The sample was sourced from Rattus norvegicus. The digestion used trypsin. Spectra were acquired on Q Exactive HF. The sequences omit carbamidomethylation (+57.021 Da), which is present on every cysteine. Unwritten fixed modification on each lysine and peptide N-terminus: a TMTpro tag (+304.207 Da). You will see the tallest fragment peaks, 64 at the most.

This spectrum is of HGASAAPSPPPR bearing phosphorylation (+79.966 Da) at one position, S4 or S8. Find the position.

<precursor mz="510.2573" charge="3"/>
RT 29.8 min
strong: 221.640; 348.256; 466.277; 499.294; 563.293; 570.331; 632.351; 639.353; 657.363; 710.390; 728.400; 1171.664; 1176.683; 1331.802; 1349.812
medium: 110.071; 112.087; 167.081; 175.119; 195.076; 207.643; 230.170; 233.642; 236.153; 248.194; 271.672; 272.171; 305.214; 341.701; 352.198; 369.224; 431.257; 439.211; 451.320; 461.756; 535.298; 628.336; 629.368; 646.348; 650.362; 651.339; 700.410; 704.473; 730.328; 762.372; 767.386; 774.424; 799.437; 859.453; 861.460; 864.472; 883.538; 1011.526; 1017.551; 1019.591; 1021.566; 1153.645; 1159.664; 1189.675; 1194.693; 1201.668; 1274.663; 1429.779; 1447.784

The residue carrying it is S8: HGASAAPS(ph)PPPR. Looking at b4+ at 657.363, b5+ at 728.400 and b6+ at 799.437, the match is with S8, not with S4.

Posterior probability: 99%
Explained peaks:
y1+: 175.12
y2+: 272.17
y3+: 369.22
y4+: 466.28
y4++: 233.64
y6+: 730.33
b1++: 221.64
b2+: 499.29
b3+: 570.33
b4+: 657.36
b5+: 728.40
b6+: 799.44
y3-NH3+: 352.20
y5-H3PO4+: 535.30
y6-H3PO4+: 632.35
y8-H3PO4+: 774.42
y9-H3PO4+: 861.46
b4-H2O+: 639.35
b5-H2O+: 710.39
a4+: 629.37
a5+: 700.41
imm H: 110.07
imm R-NH3: 112.09
whole tag: 305.21